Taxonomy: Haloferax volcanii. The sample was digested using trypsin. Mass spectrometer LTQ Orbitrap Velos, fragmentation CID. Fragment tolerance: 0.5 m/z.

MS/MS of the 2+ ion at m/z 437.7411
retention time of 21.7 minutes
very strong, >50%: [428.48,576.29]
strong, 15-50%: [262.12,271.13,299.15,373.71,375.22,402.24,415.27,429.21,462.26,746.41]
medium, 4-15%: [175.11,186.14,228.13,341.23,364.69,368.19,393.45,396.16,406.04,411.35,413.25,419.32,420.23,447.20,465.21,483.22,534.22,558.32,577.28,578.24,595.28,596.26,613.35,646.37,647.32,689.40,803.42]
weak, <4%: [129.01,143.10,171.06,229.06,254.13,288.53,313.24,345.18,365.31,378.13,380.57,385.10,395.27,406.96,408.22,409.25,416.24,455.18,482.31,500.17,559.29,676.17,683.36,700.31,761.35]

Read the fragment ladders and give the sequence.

The precursor sits at m/z 437.7411 with charge 2+, so the neutral mass is 873.468 Da.

Reading from the C-terminal end, the y series starts at water plus a proton (19.018):
y1 175.11: +156.09 = R
y2 262.12: +87.01 = S
y3 375.22: +113.10 = L/I
y4 462.26: +87.04 = S
y5 576.29: +114.03 = N
y6 689.40: +113.11 = L/I
y7 746.41: +57.01 = G
y8 803.42: +57.01 = G
Last y ion to whole peptide (MH+): 71.05 = A

The b-ion series, read from the N-terminus, with a start of 1.007 (one proton):
b 129.01: +128.00 = a gap, perhaps K/Q, or A + G
b 186.14: +57.13 = G
b 299.15: +113.01 = L/I
b 413.25: +114.10 = N
b 500.17: +86.92 = S
b 613.35: +113.18 = L/I
b 700.31: +86.96 = S
MH+ - H2O - last b ion: 156.15 = R

Spectrum assigned to AGGLNSLSR (calc. 873.467 Da). The mass differences alone cannot distinguish L from I.

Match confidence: confident, 99%
Assigned peaks:
129.01	b2
175.11	y1
186.14	b3
262.12	y2
271.13	a4
299.15	b4
345.18	y6++
373.71	y7++
375.22	y3
395.27	b5-H2O
396.16	b5-NH3
402.24	y8++
413.25	b5
428.48	parent-H2O++
462.26	y4
482.31	b6-H2O
483.22	b6-NH3
500.17	b6
558.32	y5-H2O
576.29	y5
577.28	y5 13C
595.28	b7-H2O
596.26	b7-NH3
613.35	b7
683.36	b8-NH3
689.40	y6
700.31	b8
746.41	y7
803.42	y8